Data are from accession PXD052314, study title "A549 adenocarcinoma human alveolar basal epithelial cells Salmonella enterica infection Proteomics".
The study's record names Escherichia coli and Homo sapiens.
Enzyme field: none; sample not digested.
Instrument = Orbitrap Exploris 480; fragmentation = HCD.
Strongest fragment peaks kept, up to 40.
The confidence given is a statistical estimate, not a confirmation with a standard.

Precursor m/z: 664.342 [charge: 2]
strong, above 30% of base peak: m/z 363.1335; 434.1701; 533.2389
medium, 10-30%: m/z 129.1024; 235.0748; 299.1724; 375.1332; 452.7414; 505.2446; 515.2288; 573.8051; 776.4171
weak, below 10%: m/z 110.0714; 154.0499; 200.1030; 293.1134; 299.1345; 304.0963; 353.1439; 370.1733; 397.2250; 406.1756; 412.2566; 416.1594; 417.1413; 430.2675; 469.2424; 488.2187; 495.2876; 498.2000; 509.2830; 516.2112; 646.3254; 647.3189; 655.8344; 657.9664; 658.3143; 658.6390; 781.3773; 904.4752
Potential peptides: {"SPQGRIHQIEY": "99%"}
Calculated mass: 1326.6680 Da; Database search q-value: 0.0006; Protein: Proteasome subunit alpha type-1 (PSMA1, P25786); Location: 14-24; Taxon: Homo sapiens; Neutral mass: 1326.669 Da; Order not fixed by the main ion series: S1-G4, R5-H7
What each peak is:
  370.1733 b4
  776.4171 b7
  904.4752 b8
  452.7414 b8++
  509.2830 b9++
  573.8051 b10++
  293.1134 y2-H2O
  353.1439 b4-NH3
  655.8344 precursor-NH3++
  110.0714 immonium H